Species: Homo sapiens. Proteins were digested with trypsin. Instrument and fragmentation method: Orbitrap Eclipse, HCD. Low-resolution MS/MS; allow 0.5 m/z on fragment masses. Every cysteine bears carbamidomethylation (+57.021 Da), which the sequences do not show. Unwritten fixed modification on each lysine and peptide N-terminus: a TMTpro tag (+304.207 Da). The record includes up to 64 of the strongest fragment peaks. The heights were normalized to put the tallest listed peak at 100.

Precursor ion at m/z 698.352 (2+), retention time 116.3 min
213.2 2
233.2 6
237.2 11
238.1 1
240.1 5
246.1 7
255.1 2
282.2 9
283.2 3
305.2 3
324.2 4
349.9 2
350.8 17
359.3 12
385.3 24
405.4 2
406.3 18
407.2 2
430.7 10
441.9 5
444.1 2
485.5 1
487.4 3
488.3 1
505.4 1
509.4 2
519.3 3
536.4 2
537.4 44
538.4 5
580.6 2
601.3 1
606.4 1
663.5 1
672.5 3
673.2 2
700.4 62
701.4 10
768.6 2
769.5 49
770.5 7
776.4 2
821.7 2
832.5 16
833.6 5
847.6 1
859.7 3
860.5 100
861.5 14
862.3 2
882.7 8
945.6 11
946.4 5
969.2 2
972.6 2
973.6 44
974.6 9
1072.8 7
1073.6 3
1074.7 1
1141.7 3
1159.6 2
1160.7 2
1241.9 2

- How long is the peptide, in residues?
  The peptide has 9 residues.

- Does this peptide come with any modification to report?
  None to report.

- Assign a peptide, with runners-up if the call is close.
  TMYCIVSAF
ID confidence: 0.99

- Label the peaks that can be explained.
    237.2 y2
  324.2 y3
  406.3 b1
  407.2 b1 13C
  509.4 a2
  519.3 b2-H2O
  537.4 b2
  538.4 b2 13C
  672.5 a3
  700.4 b3
  701.4 b3 13C
  832.5 a4
  860.5 b4
  861.5 b4 13C
  945.6 a5
  972.6 y8-H2O
  973.6 b5
  974.6 b5 13C
  1072.8 b6
  1073.6 b6 13C
  1141.7 b7-H2O
  1159.6 b7
  1160.7 b7 13C

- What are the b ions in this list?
  b1, b2, b3, b4, b5, b6 and b7.

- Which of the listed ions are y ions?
  y2 and y3.